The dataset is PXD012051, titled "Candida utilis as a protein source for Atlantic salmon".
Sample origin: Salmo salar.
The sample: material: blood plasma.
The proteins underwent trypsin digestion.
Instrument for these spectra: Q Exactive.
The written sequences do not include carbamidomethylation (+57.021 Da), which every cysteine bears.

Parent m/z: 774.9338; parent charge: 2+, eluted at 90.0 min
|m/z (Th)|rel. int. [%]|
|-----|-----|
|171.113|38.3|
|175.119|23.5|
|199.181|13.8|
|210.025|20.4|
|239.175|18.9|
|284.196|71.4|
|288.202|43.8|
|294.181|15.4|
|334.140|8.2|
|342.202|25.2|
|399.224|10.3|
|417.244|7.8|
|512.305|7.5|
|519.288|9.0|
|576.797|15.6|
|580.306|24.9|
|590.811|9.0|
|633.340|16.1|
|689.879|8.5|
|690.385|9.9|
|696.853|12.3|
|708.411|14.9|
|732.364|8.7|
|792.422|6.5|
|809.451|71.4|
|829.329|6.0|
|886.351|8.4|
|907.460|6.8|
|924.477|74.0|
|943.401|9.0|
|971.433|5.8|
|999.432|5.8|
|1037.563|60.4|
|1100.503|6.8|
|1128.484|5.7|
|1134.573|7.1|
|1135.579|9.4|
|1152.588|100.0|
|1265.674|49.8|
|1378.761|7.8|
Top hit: GLLLDIDTKYEIR
Match confidence: 0.99
Mods: none; Formula: C70H117N17O22; Mass error: -1.8 ppm; Explained intensity: 79%; Bond coverage: 10 of 12; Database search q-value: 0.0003; Measured neutral mass: 1547.853 Da; Residues whose order the peaks leave open: G1-L2, T8-K9
Fragment assignments: 175.119 -> y1; 288.202 -> y2; 417.244 -> y3; 580.306 -> y4; 809.451 -> y6; 924.477 -> y7; 1037.563 -> y8; 519.288 -> y8++; 1152.588 -> y9; 576.797 -> y9++; 1265.674 -> y10; 633.340 -> y10++; 1378.761 -> y11; 689.879 -> y11++; 171.113 -> b2; 284.196 -> b3; 512.305 -> b5; 792.422 -> y6-NH3; 1134.573 -> y9-H2O; 342.202 -> internal LLD; 690.385 -> y11++ 13C; 1135.579 -> y9-H2O 13C